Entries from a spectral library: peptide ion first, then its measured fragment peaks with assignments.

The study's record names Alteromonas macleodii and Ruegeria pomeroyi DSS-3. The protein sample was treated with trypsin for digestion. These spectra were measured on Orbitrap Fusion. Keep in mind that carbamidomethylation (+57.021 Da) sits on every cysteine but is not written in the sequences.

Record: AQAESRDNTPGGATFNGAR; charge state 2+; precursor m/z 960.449
152.057 | 99
158.092 | 106 = y1-NH3+
175.119 | 600 = y1+
183.076 | 150 = b2-NH3+
192.076 | 62
200.103 | 419 = b2+
201.087 | 58 = AE internal
232.083 | 60
271.140 | 228 = b3+
283.140 | 59 = PGGA internal
286.150 | 135 = y3-NH3+
303.177 | 188 = y3+
306.048 | 60
383.163 | 73
400.191 | 223 = y4-NH3+
417.220 | 104 = y4+
547.261 | 65 = y5-NH3+
564.289 | 83 = y5+
643.318 | 176 = b6+
661.329 | 203
665.335 | 124 = y6+
686.363 | 96
741.317 | 61 = b7-NH3+
758.341 | 699 = b7+
760.863 | 797 = y15++
775.363 | 72
793.392 | 70 = y8+
844.402 | 67
850.419 | 76 = y9+
872.384 | 150 = b8+
929.434 | 159
930.456 | 388
938.437 | 670
938.939 | 860
942.935 | 162
943.433 | 212
945.442 | 173 = a9+
946.492 | 137
947.469 | 999 = y10+
951.446 | 407 = p-H2O++
951.943 | 920 = p-NH3++
956.420 | 66
970.534 | 198
973.431 | 368 = b9+
1048.523 | 213 = y11+
1127.510 | 66 = b11+
1145.535 | 93 = y12-NH3+
1162.557 | 630 = y12+
1184.522 | 64 = b12+
1227.577 | 70 = a13+
1255.573 | 121 = b13+
1260.574 | 87
1277.585 | 273 = y13+
1356.604 | 100 = b14+
1475.673 | 62
1476.686 | 65
1503.696 | 188
1617.728 | 90 = b16+
1703.766 | 98 = y17-NH3+
1717.806 | 130
1718.788 | 147
1745.775 | 153 = b18+
1763.814 | 109
1764.783 | 110
Match probability: 0.99

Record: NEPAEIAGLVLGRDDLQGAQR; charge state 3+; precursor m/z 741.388
157.061 | 67
169.097 | 260 = PA internal
171.076 | 65
175.119 | 105 = y1+
181.060 | 78
185.055 | 79
198.087 | 36
199.071 | 165
201.087 | 46 = AE internal
215.138 | 21
216.098 | 409 = a2+
226.082 | 193 = b2-H2O+
231.112 | 26
242.149 | 53 = LQ internal
244.092 | 226 = b2+
270.144 | 33
282.108 | 22
298.139 | 420 = EPA internal
302.150 | 28
314.170 | 24 = AEI internal
324.117 | 21 = b3-NH3+
341.145 | 51 = b3+
369.175 | 31
383.228 | 71
411.223 | 96 = PAEI internal
431.236 | 35 = y4+
454.258 | 25
482.256 | 41
539.279 | 23 = PAEIAG internal
558.280 | 48 = y10++
559.290 | 29 = y5+
614.822 | 62 = y11++
652.367 | 22
654.690 | 26
660.360 | 127 = y19+++
664.356 | 83 = y12++
672.377 | 208 = y6+
720.897 | 43 = y13++
721.399 | 46 = y13++ M+1
729.380 | 25
749.409 | 391 = y14++
769.405 | 38
784.927 | 536 = y15++
787.403 | 84 = y7+
841.470 | 347 = y16++
896.985 | 48 = y17-H2O++
897.483 | 86 = y17-NH3++
902.428 | 26 = y8+
905.991 | 340 = y17++
906.491 | 435 = y17++ M+1
941.510 | 300 = y18++
977.472 | 26
981.029 | 23 = y19-H2O++
981.529 | 54 = y19-NH3++
990.036 | 999 = y19++
1048.509 | 28
1059.550 | 57
1098.526 | 53 = y10-NH3+
1139.597 | 21
1192.664 | 29
1211.616 | 52 = y11-NH3+
1307.692 | 67
1310.688 | 29 = y12-NH3+
1480.801 | 23
Match probability: 0.99

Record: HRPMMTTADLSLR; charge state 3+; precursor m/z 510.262
153.102 | 68
158.092 | 121 = y1-NH3+
159.075 | 55
173.092 | 81 = TA internal
173.128 | 103 = LS-CO internal
175.119 | 443 = y1+
185.091 | 79
199.180 | 55
200.139 | 96
201.104 | 102 = PM-CO internal
201.122 | 206 = LS internal
223.635 | 307
229.099 | 89 = PM internal
246.155 | 76
247.636 | 245
261.634 | 319 = b4++
271.176 | 111 = y2-NH3+
272.172 | 149
277.140 | 347 = b2-NH3+
282.156 | 57
288.118 | 82 = TAD internal
288.203 | 91 = y2+
289.155 | 248
294.167 | 442 = b2+
313.156 | 170
327.154 | 303 = b5++
338.183 | 112
355.166 | 79
355.665 | 84
358.208 | 116 = y3-NH3+
363.680 | 71
368.672 | 377 = b6-H2O++
375.234 | 426 = y3+
377.677 | 203 = b6++
397.182 | 105
397.690 | 55
406.191 | 65
410.191 | 190
419.196 | 231 = b7-H2O++
428.202 | 100 = b7++
454.715 | 58 = b8-H2O++
475.286 | 67
486.184 | 59
488.319 | 999 = y4+
494.266 | 146 = a4+
505.231 | 59 = b4-NH3+
521.230 | 98 = b9++
522.260 | 512 = b4+
588.374 | 56
603.346 | 833 = y5+
625.305 | 239 = a5+
653.300 | 325 = b5+
674.383 | 710 = y6+
701.307 | 69
710.324 | 74
726.353 | 78 = a6+
736.336 | 231 = b6-H2O+
754.347 | 109 = b6+
775.430 | 514 = y7+
793.379 | 130
837.385 | 98 = b7-H2O+
876.478 | 249 = y8+
1007.516 | 66 = y9+
1041.460 | 77 = b9+
Match probability: 0.99

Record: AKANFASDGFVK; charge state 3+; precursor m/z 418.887
157.061 | 91
157.133 | 523
175.119 | 491
177.102 | 129
185.128 | 117
186.087 | 200
200.139 | 190 = b2+
203.066 | 181
205.097 | 131
214.640 | 682
228.134 | 75
241.081 | 74
244.137 | 138
246.181 | 484 = y2+
252.650 | 212
254.163 | 85
257.144 | 137
260.085 | 376 = SDG internal
265.657 | 94
272.171 | 125
279.655 | 145
285.159 | 76
288.134 | 113
288.168 | 80
297.155 | 90
304.165 | 101 = GFV internal
320.123 | 174 = DGF internal
325.151 | 115
333.155 | 190 = ANF internal
340.198 | 74
342.176 | 86
361.149 | 209
368.193 | 202 = b4-NH3+
379.161 | 422
385.219 | 230 = b4+
389.144 | 82
393.249 | 78 = y3+
399.201 | 172
406.739 | 126
407.156 | 324 = SDGF internal
411.242 | 225
416.231 | 77
428.273 | 327
444.223 | 173
450.271 | 554 = y4+
461.251 | 82 = KANF internal
471.262 | 98
472.217 | 118
476.224 | 134
478.232 | 90
487.266 | 73
489.246 | 186
504.293 | 111 = a5+
515.261 | 251 = b5-NH3+
526.777 | 100
532.288 | 435 = b5+
535.783 | 223
565.297 | 257 = y5+
575.292 | 259
652.329 | 999 = y6+
686.328 | 77
687.330 | 77
705.357 | 114 = y7-H2O+
723.366 | 119 = y7+
Match probability: 0.99

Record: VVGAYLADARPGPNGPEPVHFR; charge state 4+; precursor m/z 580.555
157.097 | 75 = VG internal
157.133 | 165 = LA-CO internal
169.133 | 60
171.149 | 999 = a2+
175.119 | 305 = y1+
185.128 | 193 = LA internal
185.165 | 209
187.144 | 196
191.118 | 105
199.144 | 327 = b2+
203.066 | 96
207.112 | 85 = AY-CO internal
211.119 | 62
213.160 | 61
215.139 | 67
219.113 | 123
228.135 | 67 = VGA internal
235.108 | 65 = AY internal
246.156 | 113
247.107 | 88
249.159 | 293 = YL-CO internal
256.165 | 212 = b3+
270.145 | 68
277.154 | 90 = YL internal
292.129 | 462 = GAY internal
298.139 | 344
299.209 | 61
316.150 | 287
322.187 | 64 = y2+
328.186 | 103 = y5++
387.187 | 264
405.213 | 68 = GAYL internal
414.208 | 63 = ADAR internal
459.246 | 113 = y3+
558.335 | 257
573.298 | 151
613.828 | 66
649.351 | 98
652.331 | 104 = y12++
655.367 | 438 = y5+
659.383 | 591
706.859 | 119
756.359 | 64
756.884 | 63
757.382 | 95 = y14-NH3++
764.372 | 299
765.899 | 898 = y14++
772.467 | 387
790.354 | 66
820.915 | 76
823.413 | 424 = y15++
830.436 | 219
836.403 | 60
843.504 | 470
850.420 | 115 = y16-NH3++
858.931 | 925 = y16++
861.395 | 85
881.463 | 78 = y7+
915.473 | 440 = y17++
938.482 | 57 = y8+
943.519 | 102
997.007 | 82 = y18++
1062.498 | 61
1303.654 | 126 = y12+
Match probability: 0.99

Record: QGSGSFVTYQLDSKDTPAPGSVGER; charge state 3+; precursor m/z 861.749
157.133 | 79
169.061 | 86 = b2-NH3+
175.119 | 280 = y1+
185.128 | 113
186.087 | 144 = b2+
187.144 | 87
216.134 | 83 = SK internal
237.123 | 110
246.155 | 201
256.092 | 139 = b3-NH3+
272.172 | 121
276.065 | 143
292.129 | 142 = YQ internal
313.114 | 187 = b4-NH3+
333.087 | 157
345.158 | 130
351.182 | 161 = y7++
357.176 | 89 = QLD internal
361.185 | 133 = y3+
364.124 | 81
375.198 | 100
382.134 | 430
393.177 | 109 = TYQ internal
400.145 | 195 = b5-NH3+
501.208 | 121
529.204 | 368
572.773 | 117
604.302 | 112 = y6+
645.306 | 129 = b7-H2O+
646.287 | 88 = b7-NH3+
650.824 | 105 = y13++
701.357 | 807 = y7+
708.332 | 86 = y14++
746.350 | 81 = b8-H2O+
759.378 | 633
772.401 | 125 = y8+
820.406 | 111 = y16-NH3++
829.414 | 108
855.743 | 172 = p-H2O+++
869.445 | 999 = y9+
890.416 | 276
910.430 | 160 = y17++
960.964 | 339 = y18++
970.493 | 410 = y10+
1005.445 | 236
1010.496 | 147 = y19++
1011.512 | 135
1050.515 | 117
1052.492 | 90
1084.035 | 84 = y20++
1085.522 | 372 = y11+
1102.568 | 127
1134.488 | 292
1136.516 | 114
1144.536 | 101
1205.515 | 80
1262.545 | 247
1265.574 | 114 = b12-H2O+
1300.656 | 220 = y13+
1377.574 | 223
1379.562 | 90
1415.663 | 115 = y14+
1416.661 | 117 = y14+ M+1
1528.771 | 102 = y15+
Match probability: 0.99